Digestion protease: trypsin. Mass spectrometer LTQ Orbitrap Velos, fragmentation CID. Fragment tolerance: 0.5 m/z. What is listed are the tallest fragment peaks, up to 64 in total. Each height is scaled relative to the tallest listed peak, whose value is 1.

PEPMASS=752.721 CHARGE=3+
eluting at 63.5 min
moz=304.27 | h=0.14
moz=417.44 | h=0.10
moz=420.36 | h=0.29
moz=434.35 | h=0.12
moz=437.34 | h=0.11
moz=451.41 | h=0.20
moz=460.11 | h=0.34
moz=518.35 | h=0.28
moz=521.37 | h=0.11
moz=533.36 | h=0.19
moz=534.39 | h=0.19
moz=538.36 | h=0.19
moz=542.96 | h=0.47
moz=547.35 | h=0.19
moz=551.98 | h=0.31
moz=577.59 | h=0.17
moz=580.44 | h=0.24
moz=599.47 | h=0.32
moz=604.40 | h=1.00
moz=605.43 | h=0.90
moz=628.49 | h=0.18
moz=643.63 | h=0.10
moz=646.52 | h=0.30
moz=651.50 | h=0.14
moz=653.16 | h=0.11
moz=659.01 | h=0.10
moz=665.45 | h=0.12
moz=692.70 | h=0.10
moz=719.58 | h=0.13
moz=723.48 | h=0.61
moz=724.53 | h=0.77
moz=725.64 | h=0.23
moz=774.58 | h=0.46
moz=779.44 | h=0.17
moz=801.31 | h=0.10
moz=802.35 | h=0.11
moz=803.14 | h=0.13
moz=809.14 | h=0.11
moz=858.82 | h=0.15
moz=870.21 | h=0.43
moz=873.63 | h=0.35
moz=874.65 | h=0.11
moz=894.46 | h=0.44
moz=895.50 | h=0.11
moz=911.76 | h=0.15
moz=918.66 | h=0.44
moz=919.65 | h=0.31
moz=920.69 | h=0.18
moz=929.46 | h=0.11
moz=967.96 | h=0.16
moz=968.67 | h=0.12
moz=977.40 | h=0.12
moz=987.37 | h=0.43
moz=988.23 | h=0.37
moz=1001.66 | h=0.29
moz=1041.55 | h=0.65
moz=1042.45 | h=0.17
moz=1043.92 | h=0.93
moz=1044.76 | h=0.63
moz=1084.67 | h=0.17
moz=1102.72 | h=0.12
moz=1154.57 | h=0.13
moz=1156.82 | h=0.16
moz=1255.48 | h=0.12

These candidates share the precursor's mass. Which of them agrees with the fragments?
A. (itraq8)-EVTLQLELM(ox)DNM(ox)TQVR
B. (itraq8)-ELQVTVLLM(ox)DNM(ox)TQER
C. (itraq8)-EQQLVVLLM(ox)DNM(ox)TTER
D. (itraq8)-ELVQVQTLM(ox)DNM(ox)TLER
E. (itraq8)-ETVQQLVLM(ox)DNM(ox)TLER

D fits best.

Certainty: very strong
What each peak is: y2 at 304.27, y3 at 417.44, y4 at 518.35, y5 at 665.45, y6 at 779.44, y7 at 894.46, y8 at 1041.55, y8++ at 521.37, y9 at 1154.57, y11++ at 692.70, b1 at 434.35, b2 at 547.35, b3 at 646.52, b4 at 774.58, b5 at 873.63, b6 at 1001.66, b7 at 1102.72, b12++ at 870.21, b14++ at 977.40, b7-H2O at 1084.67, b8-H2O++ at 599.47, y10++ or b3-H2O at 628.49, b13-H2O++ or y15++ at 911.76, b5 isotope at 874.65, y7 isotope at 895.50, y8 isotope at 1042.45